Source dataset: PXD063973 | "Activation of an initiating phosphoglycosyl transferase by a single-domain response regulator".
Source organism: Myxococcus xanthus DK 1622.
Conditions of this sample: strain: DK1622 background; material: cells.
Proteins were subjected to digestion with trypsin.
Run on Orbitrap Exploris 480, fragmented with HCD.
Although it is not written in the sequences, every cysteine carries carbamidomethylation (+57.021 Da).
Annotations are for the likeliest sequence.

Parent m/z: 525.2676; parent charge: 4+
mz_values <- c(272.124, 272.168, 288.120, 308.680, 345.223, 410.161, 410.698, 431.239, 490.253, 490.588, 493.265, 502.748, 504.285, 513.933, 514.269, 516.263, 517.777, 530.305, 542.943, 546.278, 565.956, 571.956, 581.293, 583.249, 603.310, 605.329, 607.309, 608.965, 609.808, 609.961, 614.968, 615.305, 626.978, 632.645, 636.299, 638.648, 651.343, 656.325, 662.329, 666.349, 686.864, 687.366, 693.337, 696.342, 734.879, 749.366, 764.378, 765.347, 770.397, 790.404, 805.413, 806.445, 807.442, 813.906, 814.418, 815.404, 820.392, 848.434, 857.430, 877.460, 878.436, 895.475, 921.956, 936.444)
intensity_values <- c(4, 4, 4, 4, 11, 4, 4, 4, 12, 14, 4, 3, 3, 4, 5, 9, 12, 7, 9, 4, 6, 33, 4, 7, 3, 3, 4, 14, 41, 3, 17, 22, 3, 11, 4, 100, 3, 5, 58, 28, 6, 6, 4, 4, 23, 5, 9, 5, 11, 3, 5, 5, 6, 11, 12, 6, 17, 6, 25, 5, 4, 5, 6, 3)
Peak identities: 345.223 is y3; 308.680 is y5++; 581.293 is y10++; 609.808 is y11++; 666.349 is y12++; 734.879 is y13++; 490.253 is y13+++; 770.397 is y14++; 513.933 is y14+++; 813.906 is y15++; 542.943 is y15+++; 857.430 is y16++; 571.956 is y16+++; 921.956 is y17++; 614.968 is y17+++; 638.648 is y18+++; 662.329 is y19+++; 814.418 is y7-H2O; 815.404 is y7-NH3; 848.434 is y16-H2O++; 749.366 is b8-H2O; 272.124 is AAE internal; 288.120 is AES internal; 490.588 is y13+++ M+1; 514.269 is y14+++ M+1; 615.305 is y17+++ M+1
Best hit: LAAESSAHIGDLTSERDGLR
Reliability: very strong, 99%
Modified residues: none; Elemental formula: C86H144N28O33; Calculated monoisotopic mass: 2097.0451 Da; Mass error: -1.8 ppm; Bond coverage: 12 of 19; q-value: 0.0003; Protein: Adventurous-gliding motility protein Z (aglZ, Q1D823); Protein positions: 873-892; Protein's organism: Myxococcus xanthus; Observed mass: 2097.041 Da; Order not shown by the fragments: D11-E15, R16-D17, G18-R20